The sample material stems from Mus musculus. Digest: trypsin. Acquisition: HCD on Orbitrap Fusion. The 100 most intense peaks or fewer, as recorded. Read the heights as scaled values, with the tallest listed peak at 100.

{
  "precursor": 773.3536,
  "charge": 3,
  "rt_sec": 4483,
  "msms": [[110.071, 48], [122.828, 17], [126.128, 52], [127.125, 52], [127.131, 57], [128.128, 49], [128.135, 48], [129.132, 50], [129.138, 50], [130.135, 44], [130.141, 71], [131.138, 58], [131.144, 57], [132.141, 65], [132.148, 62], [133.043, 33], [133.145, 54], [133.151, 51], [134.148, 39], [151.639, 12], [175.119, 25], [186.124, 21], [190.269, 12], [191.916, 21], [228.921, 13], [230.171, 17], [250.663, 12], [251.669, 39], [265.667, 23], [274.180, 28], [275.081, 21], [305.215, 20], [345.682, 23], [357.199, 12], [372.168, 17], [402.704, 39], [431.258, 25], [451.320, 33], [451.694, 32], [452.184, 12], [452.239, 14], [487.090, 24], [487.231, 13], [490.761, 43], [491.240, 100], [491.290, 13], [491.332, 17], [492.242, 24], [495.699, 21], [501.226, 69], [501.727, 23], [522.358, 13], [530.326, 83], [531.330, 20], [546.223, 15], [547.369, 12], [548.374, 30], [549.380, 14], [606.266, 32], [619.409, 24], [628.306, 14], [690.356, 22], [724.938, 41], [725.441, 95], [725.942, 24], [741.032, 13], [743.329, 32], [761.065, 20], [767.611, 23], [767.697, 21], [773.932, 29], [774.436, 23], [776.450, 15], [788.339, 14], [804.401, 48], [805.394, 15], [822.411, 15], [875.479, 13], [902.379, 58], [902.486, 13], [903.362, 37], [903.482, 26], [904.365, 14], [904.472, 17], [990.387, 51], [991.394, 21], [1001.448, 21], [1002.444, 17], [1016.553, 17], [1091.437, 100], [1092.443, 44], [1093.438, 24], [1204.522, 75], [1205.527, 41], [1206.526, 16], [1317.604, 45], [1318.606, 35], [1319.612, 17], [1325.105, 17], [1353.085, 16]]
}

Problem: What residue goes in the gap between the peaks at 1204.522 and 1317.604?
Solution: The gap equals 113.082 and corresponds to leucine or isoleucine (L/I), which has a residue mass of 113.084.

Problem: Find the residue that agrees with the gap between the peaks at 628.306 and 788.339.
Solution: Between the peaks lies a gap of 160.033, matching cysteine (C) with carbamidomethylation, for which the residue mass is 160.031.

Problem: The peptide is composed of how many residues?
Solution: 17 residues in total.

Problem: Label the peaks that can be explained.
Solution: 175.119 y1, 491.240 y4, 606.266 y5, 743.329 y6, 372.168 y6²⁺, 903.362 y7, 452.184 y7²⁺, 990.387 y8, 495.699 y8²⁺, 1091.437 y9, 546.223 y9²⁺, 1204.522 y10, 1317.604 y11, 628.306 b3, 788.339 b4, 902.379 b5, 1001.448 b6, 431.258 b2-H3PO4, 530.326 b3-H3PO4, 690.356 b4-H3PO4, 804.401 b5-H3PO4, 1016.553 b7-H3PO4, 275.081 internal-C[+57.0215]N, 487.231 internal-C[+57.0215]NVL, 110.071 Imm-H, 133.043 Imm-C(cam), 305.215 whole tag, 126.128 reporter ion, 127.125 reporter ion, 127.131 reporter ion, 128.128 reporter ion, 128.135 reporter ion, 129.132 reporter ion, 129.138 reporter ion, 130.135 reporter ion, 130.141 reporter ion, 131.138 reporter ion, 131.144 reporter ion, 132.141 reporter ion, 132.148 reporter ion, 133.145 reporter ion, 133.151 reporter ion, 134.148 reporter ion, 492.242 y4 M+1, 531.330 b3-H3PO4 M+1, 904.365 y7 M+1, 991.394 y8 M+1, 1002.444 b6 M+1, 1092.443 y9 M+1, 1093.438 y9 M+2, 1205.527 y10 M+1, 1206.526 y10 M+2, 1318.606 y11 M+1, 1319.612 y11 M+2

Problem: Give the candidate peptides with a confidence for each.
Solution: [+304.2071]-GS[+79.9663]VC[+57.0215]NVLLTSC[+57.0215]HDGVC[+57.0215]R, probability 99%

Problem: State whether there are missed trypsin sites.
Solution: No missed cleavages.

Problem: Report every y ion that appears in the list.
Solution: y1, y4, y5, y6, y7, y8, y9, y10 and y11.